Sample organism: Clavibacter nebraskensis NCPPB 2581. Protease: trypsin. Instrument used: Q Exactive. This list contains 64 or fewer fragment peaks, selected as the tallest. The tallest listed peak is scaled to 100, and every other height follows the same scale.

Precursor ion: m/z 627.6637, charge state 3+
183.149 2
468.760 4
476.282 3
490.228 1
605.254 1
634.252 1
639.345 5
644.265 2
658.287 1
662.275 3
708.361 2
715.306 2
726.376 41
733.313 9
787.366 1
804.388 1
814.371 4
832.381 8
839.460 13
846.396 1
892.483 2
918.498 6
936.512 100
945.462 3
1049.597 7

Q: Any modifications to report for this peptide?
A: No modification to report.

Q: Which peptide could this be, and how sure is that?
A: AVGDFDAGVIPISYTTVR (0.98)

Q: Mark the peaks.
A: {"468.760": "y8^2", "476.282": "y4", "490.228": "b5", "605.254": "b6", "639.345": "y5", "658.287": "b7-H2O", "708.361": "y6-H2O", "715.306": "b8-H2O", "726.376": "y6", "733.313": "b8", "804.388": "a9", "814.371": "b9-H2O", "832.381": "b9", "839.460": "y7", "918.498": "y8-H2O", "936.512": "y8", "945.462": "b10", "1049.597": "y9"}